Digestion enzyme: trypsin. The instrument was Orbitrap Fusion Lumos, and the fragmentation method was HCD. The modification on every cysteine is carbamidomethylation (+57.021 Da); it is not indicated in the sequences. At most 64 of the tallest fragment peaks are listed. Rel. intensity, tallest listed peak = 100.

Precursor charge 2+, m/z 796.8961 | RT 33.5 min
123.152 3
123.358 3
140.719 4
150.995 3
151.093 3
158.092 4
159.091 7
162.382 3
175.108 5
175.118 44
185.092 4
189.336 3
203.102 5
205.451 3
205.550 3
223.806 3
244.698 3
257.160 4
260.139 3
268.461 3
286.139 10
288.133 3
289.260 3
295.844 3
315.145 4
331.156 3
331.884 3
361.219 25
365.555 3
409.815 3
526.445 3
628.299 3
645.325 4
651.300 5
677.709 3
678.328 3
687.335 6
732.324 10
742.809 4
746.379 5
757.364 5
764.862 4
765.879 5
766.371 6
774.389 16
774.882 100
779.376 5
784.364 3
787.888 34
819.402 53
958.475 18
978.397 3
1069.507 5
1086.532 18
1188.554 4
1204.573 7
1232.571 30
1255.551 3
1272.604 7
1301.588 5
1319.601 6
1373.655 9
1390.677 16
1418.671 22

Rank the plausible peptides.
TTTWQRPTMESVR
P(correct): 0.99

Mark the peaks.
175.118 [y1 +R], 361.219 [y3 +SV], 819.402 [y7], 645.325 [y10++ +WQR], 1390.677 [y11 +T], 203.102 [b2 +TT], 774.389 [b6], 1232.571 [b10], 1319.601 [b11 +S], 1418.671 [b12 +V], 158.092 [y1-NH3], 257.160 [y2-NH3], 958.475 [y8-NH3], 1086.532 [y9-NH3], 1272.604 [y10-NH3], 1373.655 [y11-NH3], 687.335 [y11-NH3++], 185.092 [b2-H2O], 286.139 [b3-H2O], 757.364 [b6-NH3], 1301.588 [b11-H2O], 651.300 [b11-H2O++], 175.108 [a2], 1204.573 [a10], 787.888 [precursor-H2O++], 260.139 [int(TW-CO)], 288.133 [int(TW)], 315.145 [int(WQ)], 159.091 [imm W]

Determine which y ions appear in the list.
y1, y3, y7, y10 and y11.

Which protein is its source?
NEDD4-like E3 ubiquitin-protein ligase WWP1 (WWP1, Q9H0M0), residues 406 to 418.